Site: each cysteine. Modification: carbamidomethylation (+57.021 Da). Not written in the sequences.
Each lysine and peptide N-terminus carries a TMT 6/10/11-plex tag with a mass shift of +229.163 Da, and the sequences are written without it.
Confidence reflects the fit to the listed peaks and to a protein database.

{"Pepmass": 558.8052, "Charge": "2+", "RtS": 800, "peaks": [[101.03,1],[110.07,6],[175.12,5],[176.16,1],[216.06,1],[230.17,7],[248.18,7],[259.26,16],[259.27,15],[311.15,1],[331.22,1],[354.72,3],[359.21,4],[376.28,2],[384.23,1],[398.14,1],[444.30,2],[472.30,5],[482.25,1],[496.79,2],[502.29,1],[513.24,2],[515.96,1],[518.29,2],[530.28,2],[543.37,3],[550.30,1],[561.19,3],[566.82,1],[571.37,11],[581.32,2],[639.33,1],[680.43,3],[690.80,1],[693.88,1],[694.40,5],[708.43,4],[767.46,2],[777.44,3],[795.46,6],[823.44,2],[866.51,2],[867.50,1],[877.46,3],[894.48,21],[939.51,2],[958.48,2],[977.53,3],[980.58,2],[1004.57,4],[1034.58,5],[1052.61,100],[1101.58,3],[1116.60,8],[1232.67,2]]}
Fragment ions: imm(H) at 110.07; y1+ at 175.12; tag ion at 230.17; a1+ at 331.22; b4++ at 354.72; b1+ at 359.21; a2+ at 444.30; b2+ at 472.30; y4-CH4SO+ at 482.25; a3+ at 543.37; parent-NH3++ at 550.30; b3+ at 571.37; y5-CH4SO+ at 581.32; a4+ at 680.43; y6-CH4SO+ at 694.40; b4+ at 708.43; a5+ at 767.46; b5-H2O+ at 777.44; b5+ at 795.46; parent+ at 1116.60
Interpretation: EIVHSM(+15.99)R - confident
Theoretical neutral mass: 1115.5960 Da
Error: -0.2 ppm
Backbone bonds with an ion: 6 of 6
From protein: Protein CotJC (cotJC, Q45538)
Location: 165-171
Residues whose order the peaks leave open: none

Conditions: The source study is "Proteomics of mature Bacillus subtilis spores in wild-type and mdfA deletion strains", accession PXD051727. In terms of species, the sample is from Bacillus subtilis PY79. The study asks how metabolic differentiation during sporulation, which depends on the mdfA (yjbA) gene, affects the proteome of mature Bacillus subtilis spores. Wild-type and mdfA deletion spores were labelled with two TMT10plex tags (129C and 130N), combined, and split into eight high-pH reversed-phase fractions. Sample conditions: strain: PY79; material: mature spores; extract: high pH reversed-phase peptide fraction; fraction: 2. Protein digestion was performed with trypsin. Instrument used: Orbitrap Fusion.